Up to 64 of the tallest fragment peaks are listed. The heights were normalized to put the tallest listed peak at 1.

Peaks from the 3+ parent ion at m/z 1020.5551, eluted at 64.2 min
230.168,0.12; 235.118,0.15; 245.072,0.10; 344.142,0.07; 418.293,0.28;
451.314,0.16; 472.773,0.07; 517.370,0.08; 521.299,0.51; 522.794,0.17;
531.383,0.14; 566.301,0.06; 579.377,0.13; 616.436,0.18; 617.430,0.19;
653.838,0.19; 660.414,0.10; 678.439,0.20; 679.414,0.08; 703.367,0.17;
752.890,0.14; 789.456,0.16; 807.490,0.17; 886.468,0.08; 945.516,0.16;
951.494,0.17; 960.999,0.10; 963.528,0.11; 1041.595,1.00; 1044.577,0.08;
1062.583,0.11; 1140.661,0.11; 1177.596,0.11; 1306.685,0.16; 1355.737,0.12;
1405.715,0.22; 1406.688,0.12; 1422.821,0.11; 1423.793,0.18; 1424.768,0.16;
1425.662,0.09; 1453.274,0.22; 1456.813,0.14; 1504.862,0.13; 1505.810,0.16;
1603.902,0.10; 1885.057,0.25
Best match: [TMTpro]-LIEESSVDEVVVTNTVPHEVQK[TMTpro] (prob. 99%)
Modified residues: a TMTpro tag on the N-terminus and a TMTpro tag on K22
Monoisotopic mass: 3058.6683 Da
Precursor error: -8.1 ppm
Bonds covered: 18 of 21
From protein: Phosphoribosyl pyrophosphate synthase-associated protein 1 (PRPSAP1, Q14558)
Location: 296-317
Species: Homo sapiens
Neutral mass: 3058.643 Da
Stretches of unproven order: N14-T15
Peaks accounted for: 235.12 = internal PH; 245.07 = internal DE; 344.14 = internal VDE; 418.29 = b1; 451.31 = y1; 472.77 = y5 2+; 521.30 = y6 2+; 531.38 = b2; 579.38 = y2; 660.41 = b3; 678.44 = y3; 789.46 = b4; 807.49 = y4; 945.52 = b6-H2O; 963.53 = b6; 1041.60 = y6; 1044.58 = b7-H2O; 1062.58 = b7; 1140.66 = y7; 1177.60 = b8; 1306.69 = b9; 1355.74 = y9; 1405.72 = b10; 1456.81 = y10; 1603.90 = b12

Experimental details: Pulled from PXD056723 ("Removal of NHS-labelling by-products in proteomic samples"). Organisms in this study: Homo sapiens and Bos taurus. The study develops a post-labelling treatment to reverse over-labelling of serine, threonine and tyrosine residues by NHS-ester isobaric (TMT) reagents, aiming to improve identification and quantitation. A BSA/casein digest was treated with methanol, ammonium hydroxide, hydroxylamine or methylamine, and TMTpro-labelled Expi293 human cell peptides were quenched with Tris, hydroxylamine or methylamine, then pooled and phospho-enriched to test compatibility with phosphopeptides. Tryptic digests labelled with TMTpro, quenched/treated with Tris, hydroxylamine or methylamine (or methanol, ammonium hydroxide for protein mix, 3 h); channels pooled and phosphopeptides enriched with magnetic Zr IMAC beads; LC-MS/MS on Orbitrap Ascend. The sample: strain: Expi293; material: cell line tryptic peptides; treatment: Tris quench. The peptides result from digestion with trypsin. Spectra were recorded on Orbitrap Ascend using HCD fragmentation.